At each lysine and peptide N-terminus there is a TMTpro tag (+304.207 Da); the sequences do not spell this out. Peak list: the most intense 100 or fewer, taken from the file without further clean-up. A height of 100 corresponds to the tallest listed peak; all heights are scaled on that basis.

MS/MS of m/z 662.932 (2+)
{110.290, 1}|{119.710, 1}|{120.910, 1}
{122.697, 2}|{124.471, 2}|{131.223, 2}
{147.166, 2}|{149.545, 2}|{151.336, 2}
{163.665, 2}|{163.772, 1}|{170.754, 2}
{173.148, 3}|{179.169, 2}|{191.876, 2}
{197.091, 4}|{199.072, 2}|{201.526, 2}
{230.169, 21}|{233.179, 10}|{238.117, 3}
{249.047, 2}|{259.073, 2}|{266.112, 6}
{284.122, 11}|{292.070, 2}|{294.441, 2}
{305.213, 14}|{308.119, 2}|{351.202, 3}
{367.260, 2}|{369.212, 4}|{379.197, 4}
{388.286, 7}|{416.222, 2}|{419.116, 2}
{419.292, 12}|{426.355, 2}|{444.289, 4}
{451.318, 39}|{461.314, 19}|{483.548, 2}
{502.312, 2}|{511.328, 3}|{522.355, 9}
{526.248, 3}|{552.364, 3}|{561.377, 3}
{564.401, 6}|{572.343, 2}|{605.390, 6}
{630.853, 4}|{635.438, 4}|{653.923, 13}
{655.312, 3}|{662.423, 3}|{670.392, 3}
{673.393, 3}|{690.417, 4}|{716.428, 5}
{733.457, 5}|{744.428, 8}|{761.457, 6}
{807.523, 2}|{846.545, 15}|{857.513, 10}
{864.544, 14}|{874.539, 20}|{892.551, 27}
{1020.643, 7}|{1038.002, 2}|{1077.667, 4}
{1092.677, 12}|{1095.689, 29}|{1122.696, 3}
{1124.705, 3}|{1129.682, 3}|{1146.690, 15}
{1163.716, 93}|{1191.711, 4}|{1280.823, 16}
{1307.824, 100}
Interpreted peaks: y1 (451.318); b6 (874.539); b1 (461.314); a6 (846.545); y6 (864.544); cleaved tag (305.213); p-H2O²⁺ (653.923); b6-NH3 (857.513); b5-NH3 (744.428); b5 (761.457); y2 (564.401); a5 (733.457); b4 (690.417); y3 (635.438); b4-NH3 (673.393); a4 (662.423); a3 (561.377); b3-NH3 (572.343); y5 (807.523)
Plausible peptides:
#1 RGATAIK [0.95]
Measured neutral mass: 1323.849 Da
Order not shown by the fragments: A3-T4

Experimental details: Source organism: Mus musculus. Sample conditions: strain: C57BL/6J; genotype: wild type; mixed in run: ages 6, 15, 24 and 30 months. Digestion of the proteins employed trypsin. Analysis was carried out on Orbitrap Fusion Lumos.